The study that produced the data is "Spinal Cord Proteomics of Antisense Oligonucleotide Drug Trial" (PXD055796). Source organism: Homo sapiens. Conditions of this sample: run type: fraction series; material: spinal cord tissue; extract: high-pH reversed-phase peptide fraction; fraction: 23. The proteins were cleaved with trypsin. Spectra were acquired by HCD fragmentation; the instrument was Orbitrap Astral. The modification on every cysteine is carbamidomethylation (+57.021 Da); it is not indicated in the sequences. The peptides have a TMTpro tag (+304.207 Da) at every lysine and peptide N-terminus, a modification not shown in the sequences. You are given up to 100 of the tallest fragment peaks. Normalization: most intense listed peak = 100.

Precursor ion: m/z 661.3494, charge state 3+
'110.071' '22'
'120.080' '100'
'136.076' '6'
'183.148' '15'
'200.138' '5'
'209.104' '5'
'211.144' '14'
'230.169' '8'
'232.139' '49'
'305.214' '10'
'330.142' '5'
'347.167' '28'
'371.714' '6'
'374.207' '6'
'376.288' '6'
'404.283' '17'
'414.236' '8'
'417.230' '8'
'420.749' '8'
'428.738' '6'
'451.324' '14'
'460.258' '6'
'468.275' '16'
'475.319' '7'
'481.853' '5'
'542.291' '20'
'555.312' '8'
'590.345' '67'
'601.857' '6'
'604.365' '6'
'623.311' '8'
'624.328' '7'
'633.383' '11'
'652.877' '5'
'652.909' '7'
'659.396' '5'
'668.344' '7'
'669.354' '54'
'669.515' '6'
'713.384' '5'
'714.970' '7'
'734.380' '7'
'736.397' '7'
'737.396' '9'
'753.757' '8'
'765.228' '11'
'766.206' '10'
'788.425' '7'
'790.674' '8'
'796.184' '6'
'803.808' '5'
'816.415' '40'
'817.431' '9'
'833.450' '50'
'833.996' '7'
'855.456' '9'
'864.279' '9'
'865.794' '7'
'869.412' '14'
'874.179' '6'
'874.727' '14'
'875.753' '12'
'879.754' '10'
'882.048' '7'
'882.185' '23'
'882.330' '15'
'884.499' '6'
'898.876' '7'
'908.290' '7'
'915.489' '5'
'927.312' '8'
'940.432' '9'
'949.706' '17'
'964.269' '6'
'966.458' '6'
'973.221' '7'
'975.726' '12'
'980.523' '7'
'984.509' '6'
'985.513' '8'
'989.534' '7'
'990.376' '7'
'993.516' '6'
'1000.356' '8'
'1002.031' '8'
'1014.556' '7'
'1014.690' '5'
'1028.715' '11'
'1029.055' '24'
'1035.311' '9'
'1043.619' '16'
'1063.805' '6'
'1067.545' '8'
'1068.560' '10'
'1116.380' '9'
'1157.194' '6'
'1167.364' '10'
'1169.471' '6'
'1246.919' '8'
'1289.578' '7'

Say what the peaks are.
* 232.139 = y2
* 347.167 = y3
* 460.258 = y4
* 623.311 = y5
* 736.397 = y6
* 833.450 = y7
* 417.230 = y7^2
* 980.523 = y8
* 1067.545 = y9
* 468.275 = b1
* 555.312 = b2
* 669.354 = b3
* 816.415 = b4
* 915.489 = b5
* 330.142 = y3-17
* 984.509 = b6-18
* 985.513 = b6-17
* 788.425 = a4
* 374.207 = int. PLY
* 120.080 = immonium F
* 136.076 = immonium Y
* 305.214 = intact tag

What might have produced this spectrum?
YSNFVSFPLYLN(+0.98)GR [confident, 99%]